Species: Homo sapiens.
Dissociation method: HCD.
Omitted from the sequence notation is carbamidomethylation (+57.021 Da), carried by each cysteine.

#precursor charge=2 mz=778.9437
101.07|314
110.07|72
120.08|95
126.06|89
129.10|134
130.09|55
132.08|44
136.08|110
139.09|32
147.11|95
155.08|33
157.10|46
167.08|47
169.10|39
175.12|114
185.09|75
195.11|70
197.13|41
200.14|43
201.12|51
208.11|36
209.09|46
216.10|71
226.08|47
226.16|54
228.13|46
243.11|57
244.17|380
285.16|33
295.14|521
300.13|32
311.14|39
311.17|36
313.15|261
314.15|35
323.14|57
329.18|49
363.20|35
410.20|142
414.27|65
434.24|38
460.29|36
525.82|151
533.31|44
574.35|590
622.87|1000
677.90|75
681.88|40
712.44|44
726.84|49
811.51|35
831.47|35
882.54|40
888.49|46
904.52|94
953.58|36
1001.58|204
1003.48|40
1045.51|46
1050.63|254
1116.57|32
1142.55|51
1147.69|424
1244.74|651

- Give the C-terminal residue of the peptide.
  Lysine (K).

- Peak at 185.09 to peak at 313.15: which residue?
  gap=128.06; residue=glutamine (Q); residue mass=128.06

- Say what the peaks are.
    147.11 y_1
  244.17 y_2
  414.27 y_4
  712.44 y_7
  811.51 y_8
  882.54 y_9
  953.58 y_10
  1050.63 y_11
  525.82 y_11++
  1147.69 y_12
  574.35 y_12++
  1244.74 y_13
  622.87 y_13++
  185.09 b_2
  313.15 b_3
  410.20 b_4
  129.10 y_1-H2O
  130.09 y_1-NH3
  226.16 y_2-H2O
  167.08 b_2-H2O
  295.14 b_3-H2O
  157.10 a_2
  285.16 a_3
  169.10 internal PA
  195.11 internal PP
  216.10 internal SQ
  363.20 internal PPPA
  434.24 internal PPPAA
  533.31 internal PPPAAV
  101.07 imm(Q)

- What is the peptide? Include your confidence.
  PSQPPPAAVNALGLPK (prob. 0.99)

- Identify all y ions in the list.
  y1, y2, y4, y7, y8, y9, y10, y11, y12 and y13.